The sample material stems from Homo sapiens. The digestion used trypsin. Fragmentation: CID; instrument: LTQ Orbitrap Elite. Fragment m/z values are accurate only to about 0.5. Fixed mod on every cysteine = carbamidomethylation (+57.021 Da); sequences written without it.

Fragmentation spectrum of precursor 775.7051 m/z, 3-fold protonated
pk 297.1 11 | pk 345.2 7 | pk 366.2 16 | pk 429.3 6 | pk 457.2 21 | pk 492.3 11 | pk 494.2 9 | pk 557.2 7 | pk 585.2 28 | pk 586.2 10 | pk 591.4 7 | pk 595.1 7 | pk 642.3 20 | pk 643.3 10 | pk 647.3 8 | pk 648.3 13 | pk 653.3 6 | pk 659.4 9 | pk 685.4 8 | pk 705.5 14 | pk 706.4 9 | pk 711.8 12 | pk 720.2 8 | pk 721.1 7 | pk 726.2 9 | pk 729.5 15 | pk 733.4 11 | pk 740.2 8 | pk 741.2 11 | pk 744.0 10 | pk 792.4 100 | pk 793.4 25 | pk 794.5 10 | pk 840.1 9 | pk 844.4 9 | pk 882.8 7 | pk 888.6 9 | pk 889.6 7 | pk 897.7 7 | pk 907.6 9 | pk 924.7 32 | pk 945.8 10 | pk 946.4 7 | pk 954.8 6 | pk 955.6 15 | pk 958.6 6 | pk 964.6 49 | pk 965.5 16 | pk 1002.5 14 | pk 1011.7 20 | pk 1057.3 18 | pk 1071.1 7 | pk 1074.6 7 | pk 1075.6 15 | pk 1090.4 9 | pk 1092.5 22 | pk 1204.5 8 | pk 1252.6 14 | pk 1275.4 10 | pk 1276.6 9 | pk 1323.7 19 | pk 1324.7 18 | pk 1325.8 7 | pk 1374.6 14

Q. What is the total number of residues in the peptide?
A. It has 20 residues.

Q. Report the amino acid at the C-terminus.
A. K = lysine.

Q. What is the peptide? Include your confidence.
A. (fo)-FKLDDDLEHQGGHVLDHGHK
P(correct): 85%
Other contenders: none found

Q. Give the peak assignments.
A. 924.7 (b(16)^2), 1011.7 (y(18)^2), 1075.6 (y(19)^2), 1002.5 (y(18)-H2O^2), 297.1 (y(5)^2), 840.1 (y(15)^2), 888.6 (y(16)-H2O^2), 726.2 (y(13)^2), 1090.4 (b(19)^2), 647.3 (b(5)), 897.7 (y(16)^2), 954.8 (y(17)^2)

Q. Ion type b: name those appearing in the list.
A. b5, b16 and b19.